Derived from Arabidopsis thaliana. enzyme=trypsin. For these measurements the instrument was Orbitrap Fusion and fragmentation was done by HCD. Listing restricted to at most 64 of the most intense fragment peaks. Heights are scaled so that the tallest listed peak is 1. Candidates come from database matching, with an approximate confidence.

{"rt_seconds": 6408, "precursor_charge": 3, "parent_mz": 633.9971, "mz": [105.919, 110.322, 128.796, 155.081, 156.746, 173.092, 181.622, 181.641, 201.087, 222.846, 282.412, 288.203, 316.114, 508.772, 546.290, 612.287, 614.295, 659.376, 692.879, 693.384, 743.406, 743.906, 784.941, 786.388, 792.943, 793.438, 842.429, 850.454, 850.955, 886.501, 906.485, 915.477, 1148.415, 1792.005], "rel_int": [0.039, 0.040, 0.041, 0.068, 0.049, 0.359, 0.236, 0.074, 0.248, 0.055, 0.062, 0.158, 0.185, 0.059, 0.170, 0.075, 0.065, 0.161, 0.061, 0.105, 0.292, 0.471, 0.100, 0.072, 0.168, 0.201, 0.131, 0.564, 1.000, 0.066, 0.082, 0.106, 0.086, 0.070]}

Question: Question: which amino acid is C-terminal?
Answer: Arginine, i.e. R.

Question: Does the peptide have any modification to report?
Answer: No, none to report.

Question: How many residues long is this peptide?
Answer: Number of residues: 16.

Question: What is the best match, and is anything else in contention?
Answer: AEDVTNRVENLLEELR
Reliability: 99%
Alternative assignments: -

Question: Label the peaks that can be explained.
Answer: 850.955: y14^2 M+1, 850.454: y14^2, 743.906: y12^2 M+1, 173.092: a2, 743.406: y12^2, 201.087: b2, 793.438: y13^2 M+1, 316.114: b3, 546.290: y4, 792.943: y13^2, 659.376: y5, 288.203: y2, 886.501: y7, 692.879: y11^2

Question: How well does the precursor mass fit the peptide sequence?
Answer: We calculate m/z 633.9972, so the error is -0.2 ppm.

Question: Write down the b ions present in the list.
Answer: b2 and b3.